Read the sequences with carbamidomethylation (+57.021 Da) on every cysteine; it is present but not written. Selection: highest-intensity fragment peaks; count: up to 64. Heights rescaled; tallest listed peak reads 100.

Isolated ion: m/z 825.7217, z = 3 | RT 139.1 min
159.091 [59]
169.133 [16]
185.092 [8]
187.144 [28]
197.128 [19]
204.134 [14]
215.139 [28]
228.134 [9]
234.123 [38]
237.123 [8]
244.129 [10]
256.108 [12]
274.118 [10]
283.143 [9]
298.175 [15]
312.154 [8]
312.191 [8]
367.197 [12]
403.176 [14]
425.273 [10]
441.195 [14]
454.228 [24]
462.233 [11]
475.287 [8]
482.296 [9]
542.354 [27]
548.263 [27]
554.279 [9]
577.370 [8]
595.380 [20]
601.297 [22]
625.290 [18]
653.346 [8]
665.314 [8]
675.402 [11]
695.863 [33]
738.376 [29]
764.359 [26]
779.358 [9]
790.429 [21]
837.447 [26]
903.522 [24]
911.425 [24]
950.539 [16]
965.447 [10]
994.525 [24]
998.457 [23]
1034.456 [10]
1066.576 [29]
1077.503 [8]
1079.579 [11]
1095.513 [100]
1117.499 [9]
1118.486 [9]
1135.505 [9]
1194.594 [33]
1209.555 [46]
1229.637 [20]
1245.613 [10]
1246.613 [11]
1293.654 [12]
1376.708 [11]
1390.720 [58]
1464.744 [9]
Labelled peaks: 204.134 y2; 367.197 y3; 454.228 y4; 601.297 y5; 764.359 y6; 911.425 y7; 998.457 y8; 1095.513 y9; 548.263 y9^2; 1209.555 y10; 215.139 b2; 665.314 b6; 779.358 b7; 1077.503 y9-H2O; 197.128 b2-H2O; 298.175 b3-H2O; 1034.456 b9-H2O; 1135.505 b10-H2O; 187.144 a2; 185.092 int PS; 228.134 int IN; 256.108 int WS-H2O; 274.118 int WS; 159.091 imm W
Sequence: ITTYADNWSTINPSFYFSYGK
Posterior probability: 0.99
Molecular formula: C117H159N25O35
Precursor error: +0.1 ppm
Bonds covered: 12 of 20
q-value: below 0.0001
Protein: Outer membrane protein c (oprC, O66812)
Location: 145-165
Taxon: Aquifex aeolicus
Observed mass: 2474.143 Da

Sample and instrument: Derived from Aquifex aeolicus. The sample: strain: VF5; material: cells; medium: SME mineral medium with thiosulfate under H2/CO2; time: late exponential phase; extract: total protein extract (5% SDS), S-Trap digestion. Proteolytic enzyme: trypsin. Acquired on Q Exactive with HCD.